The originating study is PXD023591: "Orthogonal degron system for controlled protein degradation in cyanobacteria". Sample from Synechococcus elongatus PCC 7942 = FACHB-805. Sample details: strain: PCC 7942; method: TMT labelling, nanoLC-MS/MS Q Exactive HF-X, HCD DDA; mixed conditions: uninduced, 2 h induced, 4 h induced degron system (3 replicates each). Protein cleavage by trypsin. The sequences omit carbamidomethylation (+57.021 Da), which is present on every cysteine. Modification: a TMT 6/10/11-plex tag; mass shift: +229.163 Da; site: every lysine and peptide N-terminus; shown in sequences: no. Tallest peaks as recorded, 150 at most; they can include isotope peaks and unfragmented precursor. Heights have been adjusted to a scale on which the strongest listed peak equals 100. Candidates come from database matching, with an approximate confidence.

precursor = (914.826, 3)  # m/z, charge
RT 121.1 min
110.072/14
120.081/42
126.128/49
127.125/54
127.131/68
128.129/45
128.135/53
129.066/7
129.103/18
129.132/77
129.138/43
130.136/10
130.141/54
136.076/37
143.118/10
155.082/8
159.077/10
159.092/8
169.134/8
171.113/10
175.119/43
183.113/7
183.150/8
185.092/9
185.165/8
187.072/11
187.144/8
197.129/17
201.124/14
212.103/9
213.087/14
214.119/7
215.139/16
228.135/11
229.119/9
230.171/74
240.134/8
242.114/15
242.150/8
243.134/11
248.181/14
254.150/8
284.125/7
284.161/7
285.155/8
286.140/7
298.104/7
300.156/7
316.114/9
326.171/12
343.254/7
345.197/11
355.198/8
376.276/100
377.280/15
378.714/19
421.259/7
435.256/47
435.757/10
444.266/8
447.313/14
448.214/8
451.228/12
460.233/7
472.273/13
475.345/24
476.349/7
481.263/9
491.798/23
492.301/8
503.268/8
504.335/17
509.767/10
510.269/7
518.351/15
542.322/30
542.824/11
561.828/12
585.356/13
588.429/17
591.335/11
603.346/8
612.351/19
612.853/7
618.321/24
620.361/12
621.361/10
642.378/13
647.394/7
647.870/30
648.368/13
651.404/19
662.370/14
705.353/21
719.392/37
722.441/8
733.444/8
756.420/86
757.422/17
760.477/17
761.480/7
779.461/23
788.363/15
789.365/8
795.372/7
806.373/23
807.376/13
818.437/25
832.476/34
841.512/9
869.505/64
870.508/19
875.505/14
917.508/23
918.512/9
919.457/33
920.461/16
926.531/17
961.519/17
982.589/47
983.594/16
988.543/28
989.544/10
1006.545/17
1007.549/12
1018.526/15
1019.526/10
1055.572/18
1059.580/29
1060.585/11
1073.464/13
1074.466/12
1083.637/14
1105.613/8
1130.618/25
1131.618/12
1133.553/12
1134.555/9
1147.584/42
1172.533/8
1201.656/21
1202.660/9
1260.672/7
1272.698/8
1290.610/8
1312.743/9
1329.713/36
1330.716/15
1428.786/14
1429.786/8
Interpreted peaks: y1 376.28, y2 504.34, y3 651.40, y4 722.44, y5 779.46, y6 926.53, y7 1055.57, b1 345.20, b2 444.27, b3 591.34, b4 662.37, b5 719.39, b6 832.48, b7 961.52, b9 1147.58, b10 1260.67, int. AGI 242.15, int. DLG 286.14, int. EAD-H2O 298.10, int. GIE 300.16, int. EAD 316.11, imm(F) 120.08, intact tag 230.17, tag reporter 126.13, tag reporter 127.13, tag reporter 127.13, tag reporter 128.13, tag reporter 128.14, tag reporter 129.13, tag reporter 129.14, tag reporter 130.14, tag reporter 130.14, y1 iso1 377.28
Peptide call: DVFAGIEADLGEQIEFGAFQK (highly likely, 90%)
Modified residues: only the fixed ones
Share of listed intensity explained: 36%
Organism: Synechococcus elongatus
Measured neutral mass: 2741.456 Da
Probable second peptide in the scan: GANLGNILTGTAVGAAAAAVISGLTGDR/3 at m/z 914.18, with y1 175.12, y4 448.21, b3 472.27, b4 585.36, y6 618.32, b5 642.38, y7 705.35, b6 756.42, y8 818.44, b7 869.51, y9 917.51, b8 982.59, y10 988.54, y11 1059.58, b9 1083.64, y12 1130.62, y13 1201.66, y14 1272.70, b12 1312.74, y15 1329.71, y16 1428.79